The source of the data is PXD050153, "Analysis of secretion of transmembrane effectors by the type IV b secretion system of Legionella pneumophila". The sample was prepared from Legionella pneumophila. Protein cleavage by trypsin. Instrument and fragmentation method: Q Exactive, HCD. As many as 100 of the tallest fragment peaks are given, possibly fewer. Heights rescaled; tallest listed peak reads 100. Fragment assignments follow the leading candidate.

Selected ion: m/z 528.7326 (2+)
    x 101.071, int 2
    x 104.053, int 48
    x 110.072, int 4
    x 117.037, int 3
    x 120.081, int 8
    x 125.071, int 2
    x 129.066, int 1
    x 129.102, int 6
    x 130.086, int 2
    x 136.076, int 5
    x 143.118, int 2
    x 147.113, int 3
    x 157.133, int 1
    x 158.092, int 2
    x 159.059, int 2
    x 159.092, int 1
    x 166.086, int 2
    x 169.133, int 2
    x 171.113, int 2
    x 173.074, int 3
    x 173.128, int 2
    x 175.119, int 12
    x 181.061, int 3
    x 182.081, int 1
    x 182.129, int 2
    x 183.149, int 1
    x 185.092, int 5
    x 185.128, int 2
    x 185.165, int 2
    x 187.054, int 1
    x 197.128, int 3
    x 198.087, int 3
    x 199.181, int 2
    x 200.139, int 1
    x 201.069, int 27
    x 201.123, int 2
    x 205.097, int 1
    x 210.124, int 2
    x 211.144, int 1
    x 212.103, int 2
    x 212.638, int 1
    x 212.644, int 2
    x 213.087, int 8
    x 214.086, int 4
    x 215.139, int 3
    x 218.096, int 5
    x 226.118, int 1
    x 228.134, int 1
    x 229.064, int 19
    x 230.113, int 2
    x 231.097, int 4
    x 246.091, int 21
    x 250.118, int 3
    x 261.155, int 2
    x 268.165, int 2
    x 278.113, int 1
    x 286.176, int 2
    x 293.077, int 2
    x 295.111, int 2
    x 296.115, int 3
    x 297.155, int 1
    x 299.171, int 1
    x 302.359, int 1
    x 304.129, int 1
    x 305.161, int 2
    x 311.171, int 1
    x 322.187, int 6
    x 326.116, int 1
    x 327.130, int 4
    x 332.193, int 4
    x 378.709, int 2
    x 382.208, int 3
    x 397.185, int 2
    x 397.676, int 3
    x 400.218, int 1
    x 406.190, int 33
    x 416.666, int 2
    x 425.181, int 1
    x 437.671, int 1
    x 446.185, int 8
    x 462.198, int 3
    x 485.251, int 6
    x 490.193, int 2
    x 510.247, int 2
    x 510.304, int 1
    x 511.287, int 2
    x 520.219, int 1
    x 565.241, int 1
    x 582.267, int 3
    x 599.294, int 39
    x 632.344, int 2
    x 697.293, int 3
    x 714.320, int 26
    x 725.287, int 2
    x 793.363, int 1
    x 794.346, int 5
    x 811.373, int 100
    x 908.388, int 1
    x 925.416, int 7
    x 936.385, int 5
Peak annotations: imm. M = 104.05 | imm. F = 120.08 | imm. Y = 136.08 | y1-NH3 = 158.09 | y1 = 175.12 | internal PD-CO = 185.09 | internal NP = 212.10 | internal PD = 213.09 | a2 = 218.10 | b2-NH3 = 229.06 | b2 = 246.09 | internal NY-CO = 250.12 | internal NY = 278.11 | y2-NH3 = 305.16 | y2 = 322.19 | b3-NH3 = 326.12 | internal NPD = 327.13 | y6-H2O++ = 397.19 | y6-NH3++ = 397.68 | y6++ = 406.19 | internal NYF = 425.18 | y3 = 485.25 | internal PDNY = 490.19 | precursor-NH3++ = 520.22 | y4-NH3 = 582.27 | y4 = 599.29 | y5-NH3 = 697.29 | y5 = 714.32 | y6-H2O = 793.36 | y6-NH3 = 794.35 | y6 = 811.37 | y7-NH3 = 908.39 | y7 = 925.42
ID: MNPDNYFR
Probability: 99%
Modified residues: none; Formula: C46H65N13O14S; Monoisotopic mass: 1055.4495 Da; Intensity explained: 70%; Bond coverage: 7 of 7; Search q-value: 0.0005; Neutral mass: 1055.451 Da; Cleavage: one end was not made by the enzyme; Order not shown by the fragments: none